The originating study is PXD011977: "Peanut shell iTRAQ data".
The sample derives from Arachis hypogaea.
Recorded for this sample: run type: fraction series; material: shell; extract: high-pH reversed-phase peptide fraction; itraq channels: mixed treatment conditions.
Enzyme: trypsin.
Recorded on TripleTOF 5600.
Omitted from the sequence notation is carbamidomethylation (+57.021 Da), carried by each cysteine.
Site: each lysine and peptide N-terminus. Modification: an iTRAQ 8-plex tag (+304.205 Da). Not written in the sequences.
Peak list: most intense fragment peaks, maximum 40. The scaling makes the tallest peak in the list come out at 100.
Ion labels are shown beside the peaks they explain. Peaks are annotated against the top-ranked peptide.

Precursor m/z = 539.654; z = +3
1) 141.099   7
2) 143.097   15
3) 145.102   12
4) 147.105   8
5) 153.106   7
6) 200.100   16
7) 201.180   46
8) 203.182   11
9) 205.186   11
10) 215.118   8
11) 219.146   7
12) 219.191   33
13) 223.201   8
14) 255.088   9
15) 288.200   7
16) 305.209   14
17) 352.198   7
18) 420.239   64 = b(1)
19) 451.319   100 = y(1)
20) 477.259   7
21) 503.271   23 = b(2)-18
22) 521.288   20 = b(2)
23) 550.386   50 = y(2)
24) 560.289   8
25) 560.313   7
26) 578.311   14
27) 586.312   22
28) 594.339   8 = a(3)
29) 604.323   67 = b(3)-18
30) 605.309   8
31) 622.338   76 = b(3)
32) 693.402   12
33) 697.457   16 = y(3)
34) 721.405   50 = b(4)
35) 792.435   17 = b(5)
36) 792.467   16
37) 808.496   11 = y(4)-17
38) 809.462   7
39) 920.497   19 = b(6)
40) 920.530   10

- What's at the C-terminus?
  It is lysine (K).

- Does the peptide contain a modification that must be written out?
  No, none.

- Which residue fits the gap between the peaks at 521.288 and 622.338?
  Spacing 101.050 -> threonine (T), residue mass 101.048.

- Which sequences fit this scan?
  1. DTTVAQFVK (confidence 99%)

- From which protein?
  RRM domain-containing protein (Ahy_B05g074493, A0A444YZC7), residues 2284 to 2292.

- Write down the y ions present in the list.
  y1, y2 and y3.

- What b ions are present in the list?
  b1, b2, b3, b4, b5 and b6.